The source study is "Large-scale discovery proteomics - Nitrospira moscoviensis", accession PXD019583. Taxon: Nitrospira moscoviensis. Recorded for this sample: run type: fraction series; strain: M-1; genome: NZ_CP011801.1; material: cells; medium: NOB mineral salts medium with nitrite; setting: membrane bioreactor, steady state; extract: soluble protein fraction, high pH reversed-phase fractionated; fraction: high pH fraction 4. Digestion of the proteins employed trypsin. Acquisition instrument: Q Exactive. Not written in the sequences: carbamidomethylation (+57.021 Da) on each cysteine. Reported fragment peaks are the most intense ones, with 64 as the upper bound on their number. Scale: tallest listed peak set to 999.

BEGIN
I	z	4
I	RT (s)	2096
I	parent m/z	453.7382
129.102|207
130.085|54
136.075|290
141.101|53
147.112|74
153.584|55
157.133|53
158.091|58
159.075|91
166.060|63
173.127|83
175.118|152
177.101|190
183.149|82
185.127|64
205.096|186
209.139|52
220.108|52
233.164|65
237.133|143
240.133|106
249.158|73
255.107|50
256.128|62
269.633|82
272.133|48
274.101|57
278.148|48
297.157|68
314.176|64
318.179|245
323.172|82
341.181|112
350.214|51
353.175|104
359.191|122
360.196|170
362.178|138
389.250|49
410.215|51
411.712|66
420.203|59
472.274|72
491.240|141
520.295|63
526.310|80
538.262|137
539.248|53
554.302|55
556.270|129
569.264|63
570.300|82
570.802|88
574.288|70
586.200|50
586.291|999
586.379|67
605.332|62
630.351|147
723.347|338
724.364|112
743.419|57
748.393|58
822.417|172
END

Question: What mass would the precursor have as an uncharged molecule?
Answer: It is 1810.924 Da, since (m/z − 1.00728) × 4 gives that value.

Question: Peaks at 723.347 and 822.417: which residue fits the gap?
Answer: Subtraction gives 99.070, which matches the residue mass of valine (V) (99.068).

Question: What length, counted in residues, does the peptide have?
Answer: The peptide is 16 residues long.

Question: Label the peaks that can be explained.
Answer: {"y5": 586.291, "y6": 723.347, "int. GFI": 318.179, "int. GF-CO": 177.101, "int. GF": 205.096, "y7": 822.417, "y3": 360.196, "y1": 175.118, "int. VH": 237.133, "y6++": 362.178, "b5-H2O": 556.270, "b3": 359.191, "b3-H2O": 341.181, "b2-H2O": 240.133, "y6-H2O++": 353.175, "y10++ 13C": 570.802, "y10++": 570.300, "y7++": 411.712, "y5-NH3": 569.264, "y1-NH3": 158.091, "int. VH-CO": 209.139, "int. IVH": 350.214, "y2-NH3": 272.133}

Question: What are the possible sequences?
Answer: EKTNTVGFIVHPEANR
Confidence in the match: 99%